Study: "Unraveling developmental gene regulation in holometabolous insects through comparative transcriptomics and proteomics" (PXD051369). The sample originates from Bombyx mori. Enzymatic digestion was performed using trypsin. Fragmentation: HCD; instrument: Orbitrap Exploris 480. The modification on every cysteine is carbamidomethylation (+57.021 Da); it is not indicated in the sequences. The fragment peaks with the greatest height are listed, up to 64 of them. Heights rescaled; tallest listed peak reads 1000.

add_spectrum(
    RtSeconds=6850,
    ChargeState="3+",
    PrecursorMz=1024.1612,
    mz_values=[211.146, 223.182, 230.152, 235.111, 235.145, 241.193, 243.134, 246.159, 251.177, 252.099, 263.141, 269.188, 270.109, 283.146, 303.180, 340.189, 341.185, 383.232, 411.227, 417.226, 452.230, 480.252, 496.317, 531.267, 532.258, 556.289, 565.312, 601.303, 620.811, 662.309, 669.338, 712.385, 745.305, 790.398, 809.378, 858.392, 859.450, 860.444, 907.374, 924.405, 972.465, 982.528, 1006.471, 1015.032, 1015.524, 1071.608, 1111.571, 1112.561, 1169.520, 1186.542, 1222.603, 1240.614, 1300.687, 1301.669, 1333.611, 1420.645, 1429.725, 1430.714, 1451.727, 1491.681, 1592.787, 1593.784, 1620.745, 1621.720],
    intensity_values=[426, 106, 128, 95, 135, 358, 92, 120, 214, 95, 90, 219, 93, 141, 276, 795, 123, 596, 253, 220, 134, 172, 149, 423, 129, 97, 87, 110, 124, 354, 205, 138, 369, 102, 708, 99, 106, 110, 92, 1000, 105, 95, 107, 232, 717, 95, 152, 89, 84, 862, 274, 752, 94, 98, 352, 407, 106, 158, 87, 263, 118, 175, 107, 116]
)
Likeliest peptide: (+42.01)-LLNIKNDEEEPLEASFYVDFMNNQR 0.85
Modifications: acetylation on the N-terminus
Calculated monoisotopic mass: 3069.4390 Da
Explained intensity: 69%
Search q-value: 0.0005
Neutral mass: 3069.462 Da
Marked peaks:
- int. PL, 211.146
- int. SF, 235.111
- int. YV-28, 235.145
- a2, 241.193
- int. LE, 243.134
- b2-18, 251.177
- int. YV, 263.141
- b2, 269.188
- y2, 303.180
- int. EPL, 340.189
- b3, 383.232
- int. PLEA, 411.227
- y3, 417.226
- b4, 496.317
- y4, 531.267
- b9^2, 556.289
- b10^2, 620.811
- y5, 662.309
- b11^2, 669.338
- b13^2, 790.398
- y6, 809.378
- y7-17, 907.374
- y7, 924.405
- y24^3, 972.465
- b8, 982.528
- b9, 1111.571
- y9-17, 1169.520
- y9, 1186.542
- b10-18, 1222.603
- b10, 1240.614
- y10, 1333.611
- y11, 1420.645
- y12, 1491.681